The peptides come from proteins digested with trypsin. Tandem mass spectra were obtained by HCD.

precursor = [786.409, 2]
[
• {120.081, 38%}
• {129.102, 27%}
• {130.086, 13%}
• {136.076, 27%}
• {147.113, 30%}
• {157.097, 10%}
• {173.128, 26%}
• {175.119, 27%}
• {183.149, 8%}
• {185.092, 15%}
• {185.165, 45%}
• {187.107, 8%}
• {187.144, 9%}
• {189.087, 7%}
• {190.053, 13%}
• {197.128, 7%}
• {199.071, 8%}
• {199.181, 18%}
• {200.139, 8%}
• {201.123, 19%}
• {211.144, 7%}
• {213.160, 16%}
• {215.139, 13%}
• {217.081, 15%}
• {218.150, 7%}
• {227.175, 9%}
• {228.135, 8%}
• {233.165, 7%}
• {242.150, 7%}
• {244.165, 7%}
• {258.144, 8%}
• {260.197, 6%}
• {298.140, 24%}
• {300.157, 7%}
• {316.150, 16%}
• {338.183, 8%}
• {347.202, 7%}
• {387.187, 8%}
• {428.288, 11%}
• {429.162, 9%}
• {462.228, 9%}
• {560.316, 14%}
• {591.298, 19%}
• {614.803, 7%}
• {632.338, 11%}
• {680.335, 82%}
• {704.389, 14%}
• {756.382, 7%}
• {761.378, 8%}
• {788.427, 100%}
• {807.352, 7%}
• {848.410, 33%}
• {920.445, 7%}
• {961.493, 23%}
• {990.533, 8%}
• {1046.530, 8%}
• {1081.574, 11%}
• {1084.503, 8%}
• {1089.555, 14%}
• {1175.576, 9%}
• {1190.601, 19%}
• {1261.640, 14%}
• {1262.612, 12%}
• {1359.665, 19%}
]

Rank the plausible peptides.
1. VIPSEDNLISEVEK - near certain

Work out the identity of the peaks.
y1-H2O (129.102) | y1-NH3 (130.086) | y1 (147.113) | a2 (185.165) | b2 (213.160) | y2-H2O (258.144) | int(SEV-H2O) (298.140) | int(SEV) (316.150) | int(PSED) (429.162) | y5 (591.298) | y12++ (680.335) | y6 (704.389) | y9 (1046.530) | y10 (1175.576) | y11 (1262.612) | y12 (1359.665)

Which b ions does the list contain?
b2.